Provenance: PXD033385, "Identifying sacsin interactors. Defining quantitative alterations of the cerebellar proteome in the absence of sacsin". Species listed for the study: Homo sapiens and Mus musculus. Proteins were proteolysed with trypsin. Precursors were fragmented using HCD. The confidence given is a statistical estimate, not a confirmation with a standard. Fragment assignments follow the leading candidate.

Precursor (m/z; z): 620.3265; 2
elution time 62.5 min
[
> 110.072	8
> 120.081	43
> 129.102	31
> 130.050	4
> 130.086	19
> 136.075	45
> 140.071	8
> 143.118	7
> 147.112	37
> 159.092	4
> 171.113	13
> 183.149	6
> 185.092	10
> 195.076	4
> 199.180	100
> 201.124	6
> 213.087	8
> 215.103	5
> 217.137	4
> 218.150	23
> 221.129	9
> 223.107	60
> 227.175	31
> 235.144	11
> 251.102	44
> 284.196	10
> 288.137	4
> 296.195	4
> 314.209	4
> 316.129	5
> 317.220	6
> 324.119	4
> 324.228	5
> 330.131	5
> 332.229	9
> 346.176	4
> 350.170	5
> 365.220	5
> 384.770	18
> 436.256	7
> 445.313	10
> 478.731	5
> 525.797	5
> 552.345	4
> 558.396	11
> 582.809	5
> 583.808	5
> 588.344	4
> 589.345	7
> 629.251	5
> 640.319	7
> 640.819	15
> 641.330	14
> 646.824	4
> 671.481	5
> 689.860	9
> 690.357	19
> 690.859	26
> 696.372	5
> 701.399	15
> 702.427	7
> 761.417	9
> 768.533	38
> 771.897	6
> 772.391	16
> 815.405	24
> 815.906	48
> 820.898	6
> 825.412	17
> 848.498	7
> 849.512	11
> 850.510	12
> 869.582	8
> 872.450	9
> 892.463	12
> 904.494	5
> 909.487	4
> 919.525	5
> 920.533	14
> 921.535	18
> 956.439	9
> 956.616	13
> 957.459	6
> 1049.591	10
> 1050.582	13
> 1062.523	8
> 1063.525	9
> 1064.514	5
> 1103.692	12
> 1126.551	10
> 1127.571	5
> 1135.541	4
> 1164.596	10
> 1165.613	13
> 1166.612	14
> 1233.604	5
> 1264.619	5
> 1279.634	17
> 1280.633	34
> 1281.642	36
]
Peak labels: y1 +K at 147.112, y2 +A at 218.150, y3 +F at 365.220, y4 +A at 436.256, y6 +M(+15.99)I at 696.372, y7 +E at 825.412, y8(2+) +M at 478.731, y10 +GL at 1126.551, b2 +LG at 171.113, b3 +L at 284.196, y1-H2O at 129.102, y1-NH3 at 130.086, y2-NH3 at 201.124, y7-CH4SO at 761.417, y8-CH4SO at 892.463, a2 at 143.118, immonium F at 120.081
Rank 1: LGLMEM(+15.99)IAFAK
Conf.: near certain, 99%
Competing matches: none
Mods: oxidation on M6
Elemental formula: C56H94N12O15S2
Backbone bonds with an ion: 9 of 10
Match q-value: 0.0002
Residues the ladder does not order: M6-I7